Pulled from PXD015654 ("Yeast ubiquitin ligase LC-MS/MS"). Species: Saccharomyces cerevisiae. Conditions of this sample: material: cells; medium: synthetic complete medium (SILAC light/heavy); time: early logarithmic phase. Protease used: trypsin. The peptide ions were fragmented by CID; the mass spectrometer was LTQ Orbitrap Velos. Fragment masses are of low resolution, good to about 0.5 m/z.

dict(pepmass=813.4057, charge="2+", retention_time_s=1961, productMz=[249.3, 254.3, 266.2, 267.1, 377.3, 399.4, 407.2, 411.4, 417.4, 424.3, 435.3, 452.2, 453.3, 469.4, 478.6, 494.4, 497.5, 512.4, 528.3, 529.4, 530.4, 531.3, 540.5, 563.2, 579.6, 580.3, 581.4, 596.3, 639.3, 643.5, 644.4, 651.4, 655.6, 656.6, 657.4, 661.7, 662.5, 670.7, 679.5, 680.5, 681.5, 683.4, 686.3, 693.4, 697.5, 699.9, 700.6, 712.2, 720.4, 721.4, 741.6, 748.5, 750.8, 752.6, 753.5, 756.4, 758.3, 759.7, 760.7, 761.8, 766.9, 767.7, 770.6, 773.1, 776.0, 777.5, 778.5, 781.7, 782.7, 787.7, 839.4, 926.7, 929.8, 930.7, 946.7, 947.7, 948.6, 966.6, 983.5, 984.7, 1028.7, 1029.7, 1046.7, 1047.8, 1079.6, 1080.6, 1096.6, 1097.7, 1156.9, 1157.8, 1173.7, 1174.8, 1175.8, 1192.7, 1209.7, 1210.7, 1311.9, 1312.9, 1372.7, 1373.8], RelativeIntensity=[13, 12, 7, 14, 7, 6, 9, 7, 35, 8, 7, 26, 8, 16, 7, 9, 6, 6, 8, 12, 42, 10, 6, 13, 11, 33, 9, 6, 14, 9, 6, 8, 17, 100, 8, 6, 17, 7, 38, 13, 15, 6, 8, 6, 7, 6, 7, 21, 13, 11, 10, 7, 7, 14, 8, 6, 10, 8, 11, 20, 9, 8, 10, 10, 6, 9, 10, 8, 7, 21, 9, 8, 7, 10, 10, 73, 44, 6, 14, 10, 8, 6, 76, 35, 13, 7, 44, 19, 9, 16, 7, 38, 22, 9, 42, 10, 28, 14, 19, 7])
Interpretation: NAEHQVC(cam)SGILYTK(+6)
Match probability: 0.99
Close rivals: nothing close
Calculated monoisotopic mass: 1624.7975 Da; Precursor error: -0.4 ppm; Share of listed intensity explained: 66%; Bonds covered: 10 of 13; Source protein: Pleckstrin homology domain protein OPY1 (OPY1, P38271); Residues: 212-225; Measured neutral mass: 1624.797 Da
Assignments: 656.6 -> y11++ | 1046.7 -> y9 | 947.7 -> y8 | 1096.6 -> b10 | 948.6 -> y8 M+1 | 530.4 -> y4 | 1209.7 -> b11 | 1174.8 -> y10 | 679.5 -> b6 | 417.4 -> y3 | 1047.8 -> y9 M+1 | 580.3 -> b5 | 1311.9 -> y11 | 452.2 -> b4 | 1175.8 -> y10 M+1 | 787.7 -> y7 | 1097.7 -> b10 M+1 | 1372.7 -> b12 | 662.5 -> b6-NH3 | 1312.9 -> y11 M+1 | 983.5 -> b9 | 680.5 -> b6 M+1 | 563.2 -> b5-NH3 | 1079.6 -> b10-NH3 | 254.3 -> y2 | 531.3 -> y4 M+1 | 1210.7 -> b11 M+1 | 984.7 -> b9 M+1 | 770.6 -> y7-NH3 | 581.4 -> b5 M+1 | 1192.7 -> b11-NH3 | 839.4 -> b7 | 643.5 -> y5 | 651.4 -> a6 | 424.3 -> a4 | 453.3 -> b4 M+1 | 1028.7 -> y9-H2O | 926.7 -> b8 | 929.8 -> y8-H2O | 1080.6 -> b10-NH3 M+1 | 1373.8 -> b12 M+1 | 700.6 -> y6 | 435.3 -> b4-NH3 | 512.4 -> y4-H2O | 966.6 -> b9-NH3 | 683.4 -> y6-NH3 | 399.4 -> y3-H2O